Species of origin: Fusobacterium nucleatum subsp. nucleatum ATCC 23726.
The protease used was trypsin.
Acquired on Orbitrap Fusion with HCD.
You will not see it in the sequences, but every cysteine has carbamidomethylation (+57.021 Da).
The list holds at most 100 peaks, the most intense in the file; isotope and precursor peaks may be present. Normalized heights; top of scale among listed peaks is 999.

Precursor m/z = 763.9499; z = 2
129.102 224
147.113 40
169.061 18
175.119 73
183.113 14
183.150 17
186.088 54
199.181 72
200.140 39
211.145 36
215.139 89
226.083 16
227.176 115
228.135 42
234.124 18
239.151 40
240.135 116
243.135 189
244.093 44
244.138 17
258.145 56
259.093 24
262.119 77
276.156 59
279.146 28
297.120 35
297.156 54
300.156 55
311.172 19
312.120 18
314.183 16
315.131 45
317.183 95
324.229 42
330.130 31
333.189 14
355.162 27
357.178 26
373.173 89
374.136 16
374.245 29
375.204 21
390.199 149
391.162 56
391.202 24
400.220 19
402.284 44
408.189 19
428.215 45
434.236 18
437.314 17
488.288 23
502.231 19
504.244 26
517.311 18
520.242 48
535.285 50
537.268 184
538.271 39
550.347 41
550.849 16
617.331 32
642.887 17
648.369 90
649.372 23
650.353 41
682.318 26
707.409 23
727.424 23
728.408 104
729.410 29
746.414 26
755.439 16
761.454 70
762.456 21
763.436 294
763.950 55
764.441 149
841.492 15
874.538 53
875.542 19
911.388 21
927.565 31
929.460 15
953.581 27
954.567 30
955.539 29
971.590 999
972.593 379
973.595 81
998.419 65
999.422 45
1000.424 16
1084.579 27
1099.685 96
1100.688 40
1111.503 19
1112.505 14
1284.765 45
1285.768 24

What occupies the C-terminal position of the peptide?
Arginine (R).

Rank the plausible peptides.
1. IEGQKPLIITTSAR (99%)

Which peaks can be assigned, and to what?
- 175.119: y1
- 333.189: y3
- 434.236: y4
- 535.285: y5
- 648.369: y6
- 761.454: y7
- 874.538: y8
- 971.590: y9
- 1099.685: y10
- 550.347: y10²⁺
- 1284.765: y12
- 642.887: y12²⁺
- 707.409: y13²⁺
- 243.135: b2
- 300.156: b3
- 428.215: b4
- 953.581: y9-H2O
- 954.567: y9-NH3
- 215.139: a2
- 400.220: a4
- 755.439: precursor-NH3²⁺
- 763.950: precursor²⁺
- 183.150: int. PL-CO
- 186.088: int. GQ
- 199.181: int. LI-CO
- 211.145: int. PL
- 227.176: int. LI
- 297.120: int. EGQ-H2O
- 314.183: int. GQK
- 315.131: int. EGQ
- 324.229: int. PLI
- 437.314: int. PLII
- 244.138: b2 iso1
- 550.849: y10²⁺ iso1
- 649.372: y6 iso1
- 762.456: y7 iso1
- 875.542: y8 iso1
- 972.593: y9 iso1
- 973.595: y9 iso2
- 1100.688: y10 iso1
- 1285.768: y12 iso1

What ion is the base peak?
m/z 971.590, ion y9, the last 9 residues (PLIITTSAR), charge 1+.

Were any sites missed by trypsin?
There are none.